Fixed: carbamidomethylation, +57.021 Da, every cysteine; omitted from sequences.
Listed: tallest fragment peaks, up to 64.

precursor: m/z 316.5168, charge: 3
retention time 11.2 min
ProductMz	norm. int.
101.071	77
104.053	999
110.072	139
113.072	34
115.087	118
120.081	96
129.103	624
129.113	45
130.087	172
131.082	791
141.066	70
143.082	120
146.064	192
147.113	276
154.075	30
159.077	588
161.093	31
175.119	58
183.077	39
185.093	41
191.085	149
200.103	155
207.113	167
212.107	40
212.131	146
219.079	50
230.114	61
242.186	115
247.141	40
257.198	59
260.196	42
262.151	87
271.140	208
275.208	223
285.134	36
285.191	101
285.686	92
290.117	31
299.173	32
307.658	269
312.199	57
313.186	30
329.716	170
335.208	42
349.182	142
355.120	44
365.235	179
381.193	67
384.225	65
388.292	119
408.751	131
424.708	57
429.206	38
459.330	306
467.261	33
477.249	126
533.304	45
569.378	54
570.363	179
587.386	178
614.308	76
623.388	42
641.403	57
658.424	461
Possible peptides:
  MSAAQALKK 99%
PTMs: none | Chemical formula: C40H74N12O12S | Theoretical neutral mass: 946.5270 Da | Precursor error: +1.7 ppm | Bonds covered: 8 of 8 | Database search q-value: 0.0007 | From protein: Plectin (PLEC, Q15149) | Position in protein: 4505-4513
Peak identities: {"147.11": "y1", "275.21": "y2", "388.29": "y3", "459.33": "y4", "587.39": "y5", "658.42": "y6", "329.72": "y6^2", "365.24": "y7^2", "408.75": "y8^2", "219.08": "b2", "290.12": "b3", "129.10": "y1-H2O", "130.09": "y1-NH3", "257.20": "y2-H2O", "570.36": "y5-NH3", "285.69": "y5-NH3^2", "641.40": "y6-NH3", "191.09": "a2", "115.09": "internal AA-CO", "131.08": "internal SA-CO", "141.07": "internal SA-H2O", "143.08": "internal AA", "159.08": "internal SA", "200.10": "internal AQ", "230.11": "internal SAA", "242.19": "internal LK", "271.14": "internal AAQ", "313.19": "internal QAL", "384.23": "internal AQAL", "101.07": "Imm-Q", "104.05": "Imm-M"}

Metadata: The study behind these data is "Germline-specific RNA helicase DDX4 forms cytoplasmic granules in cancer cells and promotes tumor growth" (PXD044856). Biological source: Homo sapiens. Conditions of this sample: treatment: anti-DDX4 immunoprecipitation; extract: immunoprecipitate. Proteolysis was carried out with trypsin. Note that the data were acquired on LTQ Orbitrap Elite with HCD fragmentation.